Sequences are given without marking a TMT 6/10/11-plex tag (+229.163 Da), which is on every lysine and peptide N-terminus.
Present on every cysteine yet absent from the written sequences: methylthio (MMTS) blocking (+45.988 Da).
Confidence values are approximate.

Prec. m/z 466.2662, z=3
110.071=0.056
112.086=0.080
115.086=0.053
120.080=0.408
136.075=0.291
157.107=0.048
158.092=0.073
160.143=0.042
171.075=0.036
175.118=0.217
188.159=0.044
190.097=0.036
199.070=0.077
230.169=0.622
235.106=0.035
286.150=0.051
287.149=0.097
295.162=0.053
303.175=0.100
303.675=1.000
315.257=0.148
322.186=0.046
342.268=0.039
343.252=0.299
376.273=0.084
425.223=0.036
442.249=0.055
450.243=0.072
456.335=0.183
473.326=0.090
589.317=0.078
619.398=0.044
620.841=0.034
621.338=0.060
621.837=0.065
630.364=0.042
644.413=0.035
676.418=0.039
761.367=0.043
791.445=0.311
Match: ILYGDFRQR, 0.99
Monoisotopic mass: 1395.7826 Da; Intensity explained: 79%; Bond coverage: 7 of 8; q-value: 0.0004; Measured neutral mass: 1395.777 Da
Peak labels: y4++ 303.675; intact tag 230.169; imm F 120.080; b5 791.445; b1 343.252; imm Y 136.075; y1 175.118; b2 456.335; a1 315.257; y2 303.175; imm R-NH3 112.086; y4-NH3 589.317; y1-NH3 158.092; y3-NH3 442.249; y4-NH3++ 295.162; y2-NH3 286.150; y1-H2O 157.107; b3 619.398; y6-NH3 761.367; b4 676.418

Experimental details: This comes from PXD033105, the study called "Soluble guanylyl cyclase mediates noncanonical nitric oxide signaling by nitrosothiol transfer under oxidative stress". Species in the dataset: Mus musculus and Rattus norvegicus. The protein sample was treated with trypsin for digestion. Spectra from Q Exactive HF.